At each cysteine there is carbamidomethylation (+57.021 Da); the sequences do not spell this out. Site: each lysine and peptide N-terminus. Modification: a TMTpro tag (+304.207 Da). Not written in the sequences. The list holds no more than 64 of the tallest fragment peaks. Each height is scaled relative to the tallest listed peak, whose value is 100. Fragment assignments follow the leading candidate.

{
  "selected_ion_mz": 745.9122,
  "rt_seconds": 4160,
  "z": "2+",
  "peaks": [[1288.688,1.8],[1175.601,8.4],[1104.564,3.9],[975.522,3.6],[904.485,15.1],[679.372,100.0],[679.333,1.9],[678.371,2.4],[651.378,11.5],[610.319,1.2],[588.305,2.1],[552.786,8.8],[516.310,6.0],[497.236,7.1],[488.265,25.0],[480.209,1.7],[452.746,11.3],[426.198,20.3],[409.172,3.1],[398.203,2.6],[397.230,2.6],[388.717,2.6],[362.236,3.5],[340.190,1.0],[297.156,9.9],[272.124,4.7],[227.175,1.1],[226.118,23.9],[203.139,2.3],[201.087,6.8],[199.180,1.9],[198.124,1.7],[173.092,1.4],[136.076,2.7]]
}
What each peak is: y2+ +LA = 203.139; b1+ +G = 362.236; b3+ +PG = 516.310; b4+ +Y = 679.372; b6+ +PQ = 904.485; b7+ +A = 975.522; b8+ +E = 1104.564; b9+ +A = 1175.601; b10+ +L = 1288.688; a4+ = 651.378; int AE-CO = 173.092; int PQ-CO = 198.124; int LL-CO = 199.180; int AE = 201.087; int PQ = 226.118; int LL = 227.175; int AEA = 272.124; int PQA = 297.156; int PQAE = 426.198; int PQAEA = 497.236; int PQAEAL = 610.319; imm. Y = 136.076
Candidate: GPGYPQAEALLA, probability 0.99
Modified residues: only the fixed ones
Monoisotopic mass: 1489.8101 Da
Error: -0.2 ppm
Explained intensity: 79%
Bond coverage: 8 of 11
Protein match: Endophilin-A1 (Sh3gl2, Q62420)
Protein positions: 83-94
Measured neutral mass: 1489.810 Da
Specificity: one end was not made by the enzyme

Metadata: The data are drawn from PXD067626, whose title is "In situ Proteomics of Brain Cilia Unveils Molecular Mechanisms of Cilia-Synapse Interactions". Organism: Mus musculus. The sample: extract: streptavidin-enriched biotinylated proteins; fraction: fraction 4. Protease used: trypsin. The peptide ions were fragmented by HCD.